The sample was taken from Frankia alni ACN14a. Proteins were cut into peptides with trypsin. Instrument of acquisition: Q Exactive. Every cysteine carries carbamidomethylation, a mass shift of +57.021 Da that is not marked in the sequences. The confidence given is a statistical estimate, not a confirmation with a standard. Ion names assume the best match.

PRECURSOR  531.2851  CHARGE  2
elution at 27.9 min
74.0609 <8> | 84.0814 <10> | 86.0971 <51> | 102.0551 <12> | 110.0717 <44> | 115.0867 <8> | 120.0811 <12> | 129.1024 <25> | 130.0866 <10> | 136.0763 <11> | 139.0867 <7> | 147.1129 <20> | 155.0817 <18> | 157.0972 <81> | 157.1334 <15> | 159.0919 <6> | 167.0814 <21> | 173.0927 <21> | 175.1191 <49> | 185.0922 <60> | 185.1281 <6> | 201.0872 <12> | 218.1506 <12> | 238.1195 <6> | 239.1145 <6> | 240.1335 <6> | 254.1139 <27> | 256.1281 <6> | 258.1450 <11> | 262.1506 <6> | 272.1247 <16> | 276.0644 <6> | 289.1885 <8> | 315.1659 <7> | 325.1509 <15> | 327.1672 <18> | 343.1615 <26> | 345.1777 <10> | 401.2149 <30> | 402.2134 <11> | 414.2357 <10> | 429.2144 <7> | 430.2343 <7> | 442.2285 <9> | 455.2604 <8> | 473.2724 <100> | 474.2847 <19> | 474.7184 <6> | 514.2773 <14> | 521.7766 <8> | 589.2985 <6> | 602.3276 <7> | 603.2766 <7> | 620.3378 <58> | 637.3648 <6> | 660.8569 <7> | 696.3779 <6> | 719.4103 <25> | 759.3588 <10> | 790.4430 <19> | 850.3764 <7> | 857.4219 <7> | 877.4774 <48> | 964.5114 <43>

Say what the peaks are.
147.1129 -> y1 | 218.1506 -> y2 | 289.1885 -> y3 | 473.2724 -> y5 | 620.3378 -> y6 | 719.4103 -> y7 | 790.4430 -> y8 | 877.4774 -> y9 | 964.5114 -> y10 | 185.0922 -> b2 | 272.1247 -> b3 | 343.1615 -> b4 | 442.2285 -> b5 | 589.2985 -> b6 | 129.1024 -> y1-H2O | 130.0866 -> y1-NH3 | 455.2604 -> y5-H2O | 602.3276 -> y6-H2O | 430.2343 -> y9-H2O²⁺ | 167.0814 -> b2-H2O | 254.1139 -> b3-H2O | 325.1509 -> b4-H2O | 157.0972 -> a2 | 315.1659 -> a4 | 414.2357 -> a5 | 238.1195 -> int(PSA-H2O) | 240.1335 -> int(SAV-H2O) | 256.1281 -> int(PSA) | 258.1450 -> int(SAV) | 327.1672 -> int(PSAA) | 345.1777 -> int(SSAV) | 84.0814 -> immonium K-NH3 | 120.0811 -> immonium F

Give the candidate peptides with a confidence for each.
{"PSSAVFPSAAK": 0.99}

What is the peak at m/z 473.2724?
Ion y5 is the peak at m/z 473.2724: the last 5 residues (PSAAK), charge 1+.

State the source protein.
Branched-chain amino acid aminotransferase (FRAAL4661, Q0RGT3), residues 160 to 170.